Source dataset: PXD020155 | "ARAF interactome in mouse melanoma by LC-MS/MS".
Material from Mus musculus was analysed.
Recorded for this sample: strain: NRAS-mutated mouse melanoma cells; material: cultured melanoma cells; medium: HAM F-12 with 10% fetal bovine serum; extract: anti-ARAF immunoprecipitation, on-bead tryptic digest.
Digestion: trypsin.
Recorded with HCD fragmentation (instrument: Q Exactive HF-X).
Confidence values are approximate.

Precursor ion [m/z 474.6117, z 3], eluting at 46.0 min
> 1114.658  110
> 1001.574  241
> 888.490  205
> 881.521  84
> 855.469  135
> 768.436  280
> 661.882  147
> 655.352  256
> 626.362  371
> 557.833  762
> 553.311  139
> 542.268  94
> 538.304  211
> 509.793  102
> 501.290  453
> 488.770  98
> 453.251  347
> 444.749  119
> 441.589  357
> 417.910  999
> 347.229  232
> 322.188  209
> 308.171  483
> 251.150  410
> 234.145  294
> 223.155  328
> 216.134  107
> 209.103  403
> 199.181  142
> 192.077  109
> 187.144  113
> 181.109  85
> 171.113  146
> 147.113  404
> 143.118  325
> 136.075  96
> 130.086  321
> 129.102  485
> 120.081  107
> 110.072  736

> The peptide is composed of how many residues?
It has 13 residues.

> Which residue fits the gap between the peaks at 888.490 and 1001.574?
The separation is 113.084, consistent with leucine or isoleucine (L/I) at residue mass 113.084.

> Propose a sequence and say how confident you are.
VAHLLAARQDLSK
Confidence: 99%

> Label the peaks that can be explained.
y(1)+ 147.11
y(2)+ 234.15
y(3)+ 347.23
y(8)+ 888.49
y(8)++ 444.75
y(9)+ 1001.57
y(9)++ 501.29
y(10)+ 1114.66
y(10)++ 557.83
y(11)++ 626.36
y(11)+++ 417.91
y(12)++ 661.88
y(12)+++ 441.59
b(2)+ 171.11
b(3)+ 308.17
b(10)++ 538.30
y(1)-H2O+ 129.10
y(1)-NH3+ 130.09
y(2)-H2O+ 216.13
a(2)+ 143.12
internal-AH-CO 181.11
internal-AH 209.10
internal-HL-CO 223.16
internal-HL 251.15
internal-AHL 322.19
imm H 110.07